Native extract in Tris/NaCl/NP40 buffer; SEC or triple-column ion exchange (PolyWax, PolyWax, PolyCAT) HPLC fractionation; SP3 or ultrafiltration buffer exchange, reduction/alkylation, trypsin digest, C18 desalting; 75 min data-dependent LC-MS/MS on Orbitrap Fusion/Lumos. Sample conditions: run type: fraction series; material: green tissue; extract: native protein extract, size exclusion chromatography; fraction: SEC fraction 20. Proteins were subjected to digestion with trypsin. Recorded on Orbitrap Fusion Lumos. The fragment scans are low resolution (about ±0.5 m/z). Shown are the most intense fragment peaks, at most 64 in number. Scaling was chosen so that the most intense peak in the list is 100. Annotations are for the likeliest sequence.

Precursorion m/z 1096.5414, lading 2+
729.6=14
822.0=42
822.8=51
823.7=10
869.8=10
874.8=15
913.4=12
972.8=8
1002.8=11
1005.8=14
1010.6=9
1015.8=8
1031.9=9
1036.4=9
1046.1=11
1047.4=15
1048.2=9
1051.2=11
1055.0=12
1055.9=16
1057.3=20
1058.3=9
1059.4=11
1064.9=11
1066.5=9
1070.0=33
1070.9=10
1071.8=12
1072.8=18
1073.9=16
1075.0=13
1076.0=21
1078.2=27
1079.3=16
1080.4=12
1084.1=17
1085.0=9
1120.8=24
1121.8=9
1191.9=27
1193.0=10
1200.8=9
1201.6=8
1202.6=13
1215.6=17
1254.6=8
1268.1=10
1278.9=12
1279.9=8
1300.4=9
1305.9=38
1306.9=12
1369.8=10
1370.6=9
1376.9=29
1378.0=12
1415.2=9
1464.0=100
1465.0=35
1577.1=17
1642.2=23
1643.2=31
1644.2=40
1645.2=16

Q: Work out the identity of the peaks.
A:
y14: 1464.0
y12: 1305.9
y14 M+1: 1465.0
y13: 1376.9
y11: 1191.9
y10: 1120.8
b11: 1072.8
y15: 1577.1
y8: 874.8
y9: 1005.8
b7: 729.6
y13 M+1: 1378.0
y12 M+1: 1306.9
y19^2: 1002.8
y11 M+1: 1193.0
b9-H2O: 869.8
y10 M+1: 1121.8

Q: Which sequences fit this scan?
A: TSLADQISANADMGEVIETVK
P(correct): 99%

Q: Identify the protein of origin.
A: W2 domain-containing protein (SELMODRAFT_162293, D8T9V7), residues 258 to 278; the same sequence is also encoded elsewhere (other genes: 1).

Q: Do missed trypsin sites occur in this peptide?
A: There are none.

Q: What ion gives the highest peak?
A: It is y14 at m/z 1464.0: the last 14 residues (SANADMGEVIETVK), charge 1+.